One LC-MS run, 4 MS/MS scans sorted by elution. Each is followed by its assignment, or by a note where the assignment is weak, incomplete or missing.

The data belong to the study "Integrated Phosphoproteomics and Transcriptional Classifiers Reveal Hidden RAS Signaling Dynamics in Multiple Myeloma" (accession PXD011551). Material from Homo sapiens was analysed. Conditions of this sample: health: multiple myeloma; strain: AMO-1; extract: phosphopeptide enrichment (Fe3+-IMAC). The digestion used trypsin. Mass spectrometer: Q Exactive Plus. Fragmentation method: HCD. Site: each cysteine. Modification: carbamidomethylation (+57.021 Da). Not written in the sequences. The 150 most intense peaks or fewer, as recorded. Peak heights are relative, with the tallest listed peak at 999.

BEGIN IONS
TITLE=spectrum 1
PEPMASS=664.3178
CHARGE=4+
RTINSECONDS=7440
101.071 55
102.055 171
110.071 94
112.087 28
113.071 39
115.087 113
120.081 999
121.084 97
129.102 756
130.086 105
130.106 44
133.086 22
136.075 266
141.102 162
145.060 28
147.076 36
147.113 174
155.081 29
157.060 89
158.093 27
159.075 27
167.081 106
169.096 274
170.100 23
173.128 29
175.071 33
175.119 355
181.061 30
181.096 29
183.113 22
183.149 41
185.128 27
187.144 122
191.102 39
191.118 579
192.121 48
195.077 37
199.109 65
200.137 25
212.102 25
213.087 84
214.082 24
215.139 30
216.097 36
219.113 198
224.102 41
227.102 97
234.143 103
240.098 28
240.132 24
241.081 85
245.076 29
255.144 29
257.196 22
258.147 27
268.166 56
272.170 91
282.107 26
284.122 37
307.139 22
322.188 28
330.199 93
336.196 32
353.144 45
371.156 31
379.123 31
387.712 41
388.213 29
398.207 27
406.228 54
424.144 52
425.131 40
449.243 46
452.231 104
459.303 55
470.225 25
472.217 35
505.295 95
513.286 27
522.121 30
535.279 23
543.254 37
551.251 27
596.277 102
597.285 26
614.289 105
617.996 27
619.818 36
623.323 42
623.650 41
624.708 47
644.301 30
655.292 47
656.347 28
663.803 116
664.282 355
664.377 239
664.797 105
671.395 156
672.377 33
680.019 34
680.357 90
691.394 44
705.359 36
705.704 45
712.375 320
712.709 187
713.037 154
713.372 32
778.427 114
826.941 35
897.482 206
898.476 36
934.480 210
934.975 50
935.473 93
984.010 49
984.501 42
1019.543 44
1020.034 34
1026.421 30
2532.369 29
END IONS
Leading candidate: AFSDPAVSQS[+79.9663]LKDDSKPEPDKVGR with an M+1 precursor
Assignment confidence: tentative, 40%
Close rivals: AFSDPAVSQSLKDDS[+79.9663]KPEPDKVGR with an M+1 precursor (speculative, 30%); AFSDPAVS[+79.9663]QSLKDDSKPEPDKVGR with an M+1 precursor (speculative, 5%)
The site of the modification is ambiguous.
Annotation under the best match: 101.071 imm Q, 102.055 imm E, 112.087 imm R-NH3, 120.081 imm F, 121.084 imm F isotope, 158.093 y1-NH3, 175.119 y1, 191.118 a2, 192.121 a2 isotope, 219.113 b2, 240.132 AVS-H2O internal, 258.147 AVS internal, 268.166 PAV internal, 284.122 DPA internal, 336.196 y6²⁺, 371.156 SDPA internal, 449.243 y8²⁺, 459.303 y4, 470.225 EPDK internal, 513.286 y9²⁺, 826.941 y15-H3PO4²⁺, 897.482 y8, 934.480 y17-H3PO4²⁺, 934.975 y17-H3PO4²⁺ isotope, 935.473 y17-H3PO4²⁺ 2nd isotope, 984.010 y18-H3PO4²⁺

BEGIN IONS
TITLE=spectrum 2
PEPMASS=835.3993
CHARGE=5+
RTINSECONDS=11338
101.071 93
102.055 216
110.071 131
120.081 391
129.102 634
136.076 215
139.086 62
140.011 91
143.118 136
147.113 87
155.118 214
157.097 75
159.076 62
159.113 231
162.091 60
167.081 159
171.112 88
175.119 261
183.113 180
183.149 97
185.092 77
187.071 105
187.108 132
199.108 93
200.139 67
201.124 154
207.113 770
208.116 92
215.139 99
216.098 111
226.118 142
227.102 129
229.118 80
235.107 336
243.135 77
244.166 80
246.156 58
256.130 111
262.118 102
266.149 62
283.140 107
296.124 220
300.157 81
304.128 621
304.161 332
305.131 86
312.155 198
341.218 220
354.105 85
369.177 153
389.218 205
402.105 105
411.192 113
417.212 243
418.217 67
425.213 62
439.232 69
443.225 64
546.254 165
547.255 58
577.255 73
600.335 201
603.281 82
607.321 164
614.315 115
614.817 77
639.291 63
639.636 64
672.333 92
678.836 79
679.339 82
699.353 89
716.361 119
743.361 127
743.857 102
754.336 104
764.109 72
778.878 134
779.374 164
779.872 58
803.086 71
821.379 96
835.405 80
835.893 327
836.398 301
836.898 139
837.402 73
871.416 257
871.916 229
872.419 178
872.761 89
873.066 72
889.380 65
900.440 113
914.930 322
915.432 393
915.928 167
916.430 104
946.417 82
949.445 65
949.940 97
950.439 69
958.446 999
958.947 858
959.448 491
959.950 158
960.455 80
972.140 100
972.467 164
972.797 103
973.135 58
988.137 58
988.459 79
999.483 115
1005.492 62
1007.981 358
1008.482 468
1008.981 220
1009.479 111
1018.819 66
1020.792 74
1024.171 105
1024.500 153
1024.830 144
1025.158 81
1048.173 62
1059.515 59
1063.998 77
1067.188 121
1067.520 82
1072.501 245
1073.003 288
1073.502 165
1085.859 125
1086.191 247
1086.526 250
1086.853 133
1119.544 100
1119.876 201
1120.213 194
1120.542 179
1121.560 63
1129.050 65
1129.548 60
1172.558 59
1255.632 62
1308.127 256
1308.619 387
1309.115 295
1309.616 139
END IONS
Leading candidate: ISSSPTHSLY[+79.9663]VFVRNFVCRIGEDAELFMSLYDPNK with an M+1 precursor
Assignment confidence: speculative, 35%
Close rivals: n/a
Annotation: 102.055 imm E, 110.071 imm H, 120.081 imm F, 129.102 y1-H2O, 136.076 imm Y, 147.113 y1, 183.113 b2-H2O, 201.124 b2, 300.157 IGE internal, 418.217 RNF internal, 439.232 THSL internal, 577.255 b10²⁺, 614.315 y10²⁺, 614.817 y10²⁺ isotope, 672.333 b17³⁺, 678.836 y11²⁺, 679.339 y11²⁺ isotope, 779.374 b8-H2O, 949.445 y8-H2O, 949.940 b16-NH3²⁺, 950.439 b16-NH3²⁺ isotope, 958.446 b16²⁺, 958.947 b16²⁺ isotope, 959.448 b16²⁺ 2nd isotope, 959.950 b16²⁺ 3rd isotope, 999.483 y17²⁺, 1007.981 b17²⁺, 1008.482 b17²⁺ isotope, 1008.981 b17²⁺ 2nd isotope, 1009.479 b17²⁺ 3rd isotope, 1129.050 y19²⁺, 1129.548 y19²⁺ isotope

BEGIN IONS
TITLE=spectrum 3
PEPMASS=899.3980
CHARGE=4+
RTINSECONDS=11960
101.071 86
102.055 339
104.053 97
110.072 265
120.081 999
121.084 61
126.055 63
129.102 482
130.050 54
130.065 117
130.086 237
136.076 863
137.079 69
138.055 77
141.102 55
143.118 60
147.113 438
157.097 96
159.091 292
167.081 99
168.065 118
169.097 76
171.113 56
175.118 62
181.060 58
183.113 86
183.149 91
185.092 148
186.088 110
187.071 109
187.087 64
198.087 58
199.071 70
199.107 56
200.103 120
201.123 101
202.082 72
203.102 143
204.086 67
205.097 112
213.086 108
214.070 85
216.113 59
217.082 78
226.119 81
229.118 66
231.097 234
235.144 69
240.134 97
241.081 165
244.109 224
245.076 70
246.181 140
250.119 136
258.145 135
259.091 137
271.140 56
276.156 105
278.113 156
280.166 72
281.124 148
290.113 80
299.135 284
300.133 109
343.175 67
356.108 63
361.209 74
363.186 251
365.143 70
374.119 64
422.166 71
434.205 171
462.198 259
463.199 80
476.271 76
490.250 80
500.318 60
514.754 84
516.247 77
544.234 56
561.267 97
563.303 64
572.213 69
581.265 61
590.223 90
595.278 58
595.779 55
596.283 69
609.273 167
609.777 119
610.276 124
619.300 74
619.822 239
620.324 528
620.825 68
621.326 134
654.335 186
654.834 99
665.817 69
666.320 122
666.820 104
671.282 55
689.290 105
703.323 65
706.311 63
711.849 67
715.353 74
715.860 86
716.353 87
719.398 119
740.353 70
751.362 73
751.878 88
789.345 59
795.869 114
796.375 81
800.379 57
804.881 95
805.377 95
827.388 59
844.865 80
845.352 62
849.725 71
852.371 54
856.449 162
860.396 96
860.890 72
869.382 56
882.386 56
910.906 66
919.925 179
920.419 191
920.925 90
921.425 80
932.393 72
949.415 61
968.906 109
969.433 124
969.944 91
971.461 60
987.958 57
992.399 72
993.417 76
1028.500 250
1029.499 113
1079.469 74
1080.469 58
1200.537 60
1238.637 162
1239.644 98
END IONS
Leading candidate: GSYNGQVGWFPSNYVTEEGDS[+79.9663]PLGDHVGSLSEK with an M+2 precursor
Assignment confidence: good, 85%
Close rivals: GSYN[+0.9840]GQVGWFPSNYVTEEGDS[+79.9663]PLGDHVGSLSEK with an M+1 precursor (speculative, 10%)
The 1 Da shift has two readings: isotope or deamidation.
Annotation under the best match: 101.071 imm Q, 102.055 imm E, 110.072 imm H, 120.081 imm F, 121.084 imm F isotope, 129.102 y1-H2O, 130.086 y1-NH3, 136.076 imm Y, 137.079 imm Y isotope, 143.118 LG-CO internal, 147.113 y1, 157.097 VG internal, 159.091 imm W, 167.081 PS-H2O internal, 171.113 LG internal, 183.113 VT-H2O internal, 185.092 PS internal, 186.088 GQ internal, 187.071 EG internal, 199.071 SE-H2O internal, 201.123 VT internal, 202.082 SN internal, 203.102 TE-CO internal, 213.086 TE-H2O internal, 216.113 GW-CO internal, 217.082 SE internal, 231.097 TE internal, 241.081 EE-H2O internal, 244.109 GW internal, 250.119 YN-CO internal, 258.145 y2-H2O, 259.091 EE internal, 276.156 y2, 278.113 YN internal, 281.124 PSN-H2O internal, 290.113 b3-H2O, 299.135 PSN internal, 343.175 VGW internal, 363.186 y3, 365.143 SYN internal, 422.166 b4, 462.198 PSNY internal, 463.199 PSNY internal isotope, 476.271 y4, 514.754 y10²⁺, 561.267 PSNYV internal, 563.303 y5, 590.223 b6-NH3, 619.822 y12²⁺, 620.324 y6, 621.326 y6 isotope, 654.335 y13-H3PO4²⁺, 654.834 y13-H3PO4²⁺ isotope, 689.290 b7-NH3, 703.323 y13²⁺, 706.311 b7, 711.849 y14-H3PO4²⁺, 719.398 y7, 740.353 y15-H3PO4²⁺, 789.345 y15²⁺, 804.881 y16-H3PO4²⁺, 805.377 y16-H3PO4²⁺ isotope, 844.865 y16-H2O²⁺, 845.352 y16-NH3²⁺, 856.449 y8, 919.925 y18-H3PO4²⁺, 920.419 y18-H3PO4²⁺ isotope, 920.925 y18-H3PO4²⁺ 2nd isotope, 921.425 a9, 932.393 b9-NH3, 949.415 b9, 968.906 y18²⁺, 1028.500 y10, 1029.499 y10 isotope, 1238.637 y12, 1239.644 y12 isotope

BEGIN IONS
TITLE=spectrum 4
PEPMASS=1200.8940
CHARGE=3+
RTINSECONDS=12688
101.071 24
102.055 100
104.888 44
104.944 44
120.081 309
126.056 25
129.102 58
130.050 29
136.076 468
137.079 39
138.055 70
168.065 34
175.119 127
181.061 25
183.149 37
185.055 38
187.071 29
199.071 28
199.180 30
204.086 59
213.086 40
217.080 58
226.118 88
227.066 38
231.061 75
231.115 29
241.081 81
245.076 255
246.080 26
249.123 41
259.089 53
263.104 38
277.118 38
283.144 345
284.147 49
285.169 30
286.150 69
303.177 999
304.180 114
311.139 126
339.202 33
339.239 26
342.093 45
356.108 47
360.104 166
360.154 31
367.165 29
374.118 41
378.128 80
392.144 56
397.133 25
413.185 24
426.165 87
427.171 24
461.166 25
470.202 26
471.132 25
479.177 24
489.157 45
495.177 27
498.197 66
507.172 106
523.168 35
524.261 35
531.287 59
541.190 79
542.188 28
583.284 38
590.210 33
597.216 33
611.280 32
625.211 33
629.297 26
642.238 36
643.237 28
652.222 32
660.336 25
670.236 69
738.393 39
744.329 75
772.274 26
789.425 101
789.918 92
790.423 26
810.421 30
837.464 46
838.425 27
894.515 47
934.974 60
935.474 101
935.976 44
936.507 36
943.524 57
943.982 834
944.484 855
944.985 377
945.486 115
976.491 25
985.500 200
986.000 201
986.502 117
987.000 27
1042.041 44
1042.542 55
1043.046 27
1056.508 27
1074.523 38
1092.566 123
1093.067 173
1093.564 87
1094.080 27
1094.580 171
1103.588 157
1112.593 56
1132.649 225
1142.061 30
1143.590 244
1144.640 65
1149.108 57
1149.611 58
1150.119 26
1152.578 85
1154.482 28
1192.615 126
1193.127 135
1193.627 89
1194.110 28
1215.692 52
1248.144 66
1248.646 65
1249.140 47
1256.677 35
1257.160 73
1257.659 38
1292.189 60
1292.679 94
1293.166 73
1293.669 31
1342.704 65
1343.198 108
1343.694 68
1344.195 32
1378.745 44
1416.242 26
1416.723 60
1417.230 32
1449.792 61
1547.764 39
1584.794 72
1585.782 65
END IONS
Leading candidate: YFDDEFTAQSITIT[+79.9663]PPDRYDSLGLLELDQR with an M+2 precursor
Assignment confidence: firm, 98%
Close rivals: n/a
Annotation: 101.071 imm Q, 102.055 imm E, 120.081 imm F, 136.076 imm Y, 137.079 imm Y isotope, 175.119 y1, 213.086 PD internal, 217.080 DE-CO internal, 227.066 DE-H2O internal, 231.061 DD internal, 231.115 FT-H2O internal, 245.076 DE internal, 246.080 DE internal isotope, 249.123 FT internal, 263.104 FD internal, 277.118 EF internal, 283.144 a2, 284.147 a2 isotope, 285.169 y2-H2O, 286.150 y2-NH3, 303.177 y2, 304.180 y2 isotope, 311.139 b2, 342.093 DDE-H2O internal, 360.104 DDE internal, 378.128 FDD internal, 392.144 DEF internal, 426.165 b3, 427.171 b3 isotope, 507.172 FDDE internal, 531.287 y4, 541.190 b4, 542.188 b4 isotope, 642.238 a5, 643.237 a5 isotope, 652.222 b5-H2O, 660.336 y5, 670.236 b5, 744.329 PPDRYD internal, 934.974 y16-H2O²⁺, 935.474 y16-NH3²⁺, 935.976 y16-NH3²⁺ isotope, 943.524 y8, 943.982 y16²⁺, 944.484 y16²⁺ isotope, 944.985 y16²⁺ 2nd isotope, 945.486 y16²⁺ 3rd isotope, 985.500 y17-H3PO4²⁺, 986.000 y17-H3PO4²⁺ isotope, 986.502 y17-H3PO4²⁺ 2nd isotope, 987.000 y17-H3PO4²⁺ 3rd isotope, 1042.041 y18-H3PO4²⁺, 1042.542 y18-H3PO4²⁺ isotope, 1043.046 y18-H3PO4²⁺ 2nd isotope, 1092.566 y19-H3PO4²⁺, 1093.067 y19-H3PO4²⁺ isotope, 1093.564 y19-H3PO4²⁺ 2nd isotope, 1149.108 y20-H3PO4²⁺, 1149.611 y20-H3PO4²⁺ isotope, 1150.119 y20-H3PO4²⁺ 2nd isotope, 1192.615 y21-H3PO4²⁺, 1193.127 y21-H3PO4²⁺ isotope, 1193.627 y21-H3PO4²⁺ 2nd isotope, 1342.704 y24-H3PO4²⁺, 1343.198 y24-H3PO4²⁺ isotope, 1343.694 y24-H3PO4²⁺ 2nd isotope, 1344.195 y24-H3PO4²⁺ 3rd isotope, 1416.242 y25-H3PO4²⁺